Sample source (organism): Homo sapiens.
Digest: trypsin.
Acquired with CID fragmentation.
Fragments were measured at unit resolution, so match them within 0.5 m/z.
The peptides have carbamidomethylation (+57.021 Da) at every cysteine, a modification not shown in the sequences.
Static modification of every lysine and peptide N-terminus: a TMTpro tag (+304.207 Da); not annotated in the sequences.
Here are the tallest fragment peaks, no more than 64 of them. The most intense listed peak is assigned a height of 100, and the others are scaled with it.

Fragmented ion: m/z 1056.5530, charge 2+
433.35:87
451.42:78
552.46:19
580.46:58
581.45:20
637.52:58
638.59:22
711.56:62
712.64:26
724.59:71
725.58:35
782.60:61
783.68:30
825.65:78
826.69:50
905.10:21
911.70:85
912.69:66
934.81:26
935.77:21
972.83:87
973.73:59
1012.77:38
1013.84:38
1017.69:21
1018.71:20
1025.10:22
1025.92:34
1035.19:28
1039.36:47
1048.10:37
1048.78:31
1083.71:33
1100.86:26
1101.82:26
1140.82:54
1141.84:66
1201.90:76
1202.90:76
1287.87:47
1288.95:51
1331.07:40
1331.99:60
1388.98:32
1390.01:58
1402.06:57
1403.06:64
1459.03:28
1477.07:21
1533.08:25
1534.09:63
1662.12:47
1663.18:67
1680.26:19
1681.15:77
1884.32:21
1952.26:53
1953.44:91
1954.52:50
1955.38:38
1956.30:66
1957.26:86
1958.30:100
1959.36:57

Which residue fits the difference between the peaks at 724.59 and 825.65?
Taking the difference yields 101.06, in agreement with threonine (T), residue mass 101.05.

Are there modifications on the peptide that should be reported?
Nope.

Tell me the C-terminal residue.
Residue: lysine (K).

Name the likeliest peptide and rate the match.
QFMAETQFTSGEK, probability 0.99

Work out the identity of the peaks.
| m/z | ion |
|---|---|
| 433.35 | b1 |
| 972.83 | y6 |
| 911.70 | b5 |
| 825.65 | y5 |
| 451.42 | y1 |
| 1201.90 | y8 |
| 724.59 | y4 |
| 711.56 | b3 |
| 782.60 | b4 |
| 973.73 | y6 iso1 |
| 637.52 | y3 |
| 580.46 | y2 or b2 |
| 1402.06 | y10 |
| 1140.82 | b7 |
| 826.69 | y5 iso1 |
| 1287.87 | b8 |
| 1662.12 | b12 |
| 1331.07 | y9 |
| 1012.77 | b6 |
| 725.58 | y4 iso1 |
| 1388.98 | b9 |
| 783.68 | b4 iso1 |
| 1459.03 | b10-NH3 |
| 1100.86 | y7 |
| 712.64 | b3 iso1 |
| 1533.08 | y11 or b11 |
| 638.59 | y3 iso1 |
| 1680.26 | y12 |
| 552.46 | a2 |

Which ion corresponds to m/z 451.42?
The peak at m/z 451.42 belongs to y1, i.e. the last residue (K), charge 1+.

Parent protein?
Caprin-1 (CAPRIN1, Q14444), residues 298 to 310.

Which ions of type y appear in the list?
y1, y3, y4, y5, y6, y7, y8, y9, y10 and y12.